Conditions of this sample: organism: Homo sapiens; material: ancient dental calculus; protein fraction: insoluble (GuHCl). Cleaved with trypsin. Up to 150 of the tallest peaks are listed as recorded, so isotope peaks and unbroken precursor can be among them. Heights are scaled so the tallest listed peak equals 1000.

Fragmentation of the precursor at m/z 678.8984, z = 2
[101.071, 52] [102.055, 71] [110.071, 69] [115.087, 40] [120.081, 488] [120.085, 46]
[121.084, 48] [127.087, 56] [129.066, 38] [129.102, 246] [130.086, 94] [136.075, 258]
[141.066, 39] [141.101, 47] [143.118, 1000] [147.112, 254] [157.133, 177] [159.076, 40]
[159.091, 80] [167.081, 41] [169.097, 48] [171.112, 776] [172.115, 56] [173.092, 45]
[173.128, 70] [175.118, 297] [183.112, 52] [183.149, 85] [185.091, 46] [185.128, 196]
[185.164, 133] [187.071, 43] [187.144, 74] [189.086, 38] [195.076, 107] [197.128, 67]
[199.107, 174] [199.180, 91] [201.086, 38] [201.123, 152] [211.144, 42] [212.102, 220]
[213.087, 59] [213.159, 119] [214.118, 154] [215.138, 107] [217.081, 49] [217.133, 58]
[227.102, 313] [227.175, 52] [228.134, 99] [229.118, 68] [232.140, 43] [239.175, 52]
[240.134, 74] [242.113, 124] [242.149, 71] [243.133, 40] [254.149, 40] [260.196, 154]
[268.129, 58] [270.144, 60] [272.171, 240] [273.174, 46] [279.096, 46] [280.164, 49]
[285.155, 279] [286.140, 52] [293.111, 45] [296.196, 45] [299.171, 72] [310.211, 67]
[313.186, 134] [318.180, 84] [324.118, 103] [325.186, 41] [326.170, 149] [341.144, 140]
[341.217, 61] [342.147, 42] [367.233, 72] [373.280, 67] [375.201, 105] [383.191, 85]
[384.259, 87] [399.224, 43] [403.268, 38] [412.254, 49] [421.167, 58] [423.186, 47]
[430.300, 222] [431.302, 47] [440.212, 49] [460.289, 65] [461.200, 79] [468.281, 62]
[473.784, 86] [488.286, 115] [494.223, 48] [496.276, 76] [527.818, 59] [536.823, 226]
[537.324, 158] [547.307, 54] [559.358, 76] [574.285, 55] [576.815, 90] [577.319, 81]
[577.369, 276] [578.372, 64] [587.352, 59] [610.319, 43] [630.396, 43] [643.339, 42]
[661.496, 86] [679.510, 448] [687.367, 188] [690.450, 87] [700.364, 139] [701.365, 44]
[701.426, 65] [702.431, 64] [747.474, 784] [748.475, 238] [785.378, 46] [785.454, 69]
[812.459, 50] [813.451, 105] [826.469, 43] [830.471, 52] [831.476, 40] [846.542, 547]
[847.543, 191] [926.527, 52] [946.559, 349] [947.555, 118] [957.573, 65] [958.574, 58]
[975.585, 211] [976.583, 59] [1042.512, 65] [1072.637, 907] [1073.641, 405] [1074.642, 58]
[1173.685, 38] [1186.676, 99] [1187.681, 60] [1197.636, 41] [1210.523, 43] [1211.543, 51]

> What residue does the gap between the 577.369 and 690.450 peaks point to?
The gap equals 113.081 and corresponds to leucine or isoleucine (L/I), which has a residue mass of 113.084.

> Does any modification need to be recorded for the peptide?
None to report.

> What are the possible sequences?
AVNPEVGIFGILK, 99%

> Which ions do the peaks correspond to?
a2: 143.118
y10: 1072.637
y7: 747.474
b2: 171.112
y8: 846.542
immonium F: 120.081
y10 iso1: 1073.641
internal-PE: 227.102
b3: 285.155
y5: 577.369
y1: 147.112
y1-H2O: 129.102
y7 iso1: 748.475
y10++: 536.823
y4: 430.300
internal-NP: 212.102
y9: 975.585
y8 iso1: 847.543
internal-PE-CO: 199.107
y10++ iso1: 537.324
y2: 260.196
internal-VN: 214.118
internal-EV-CO: 201.123
internal-PEV: 326.170
internal-NPE: 341.144
internal-GIFG: 375.201
y11: 1186.676
y1-NH3: 130.086
internal-IL-CO: 199.180
y6: 690.450
internal-PEVG: 383.191
internal-GIF: 318.180
internal-PEVGI: 496.276
immonium E: 102.055
internal-EV: 229.118
y3: 373.280
y9-H2O: 957.573
y5 iso1: 578.372
y11 iso1: 1187.681
y9 iso1: 976.583
y10-H2O++: 527.818
y9-H2O iso1: 958.574
b3-NH3: 268.129
y10 iso2: 1074.642
b2 iso1: 172.115
internal-IL: 227.175
internal-EVG: 286.140
internal-VNPE: 440.212
b5-NH3: 494.223
immonium F iso1: 121.084
y4 iso1: 431.302
internal-EVGI: 399.224
b6: 610.319
internal-PEVGIF: 643.339
internal-NPE iso1: 342.147

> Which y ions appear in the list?
y1, y2, y3, y4, y5, y6, y7, y8, y9, y10 and y11.

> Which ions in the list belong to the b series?
b2, b3 and b6.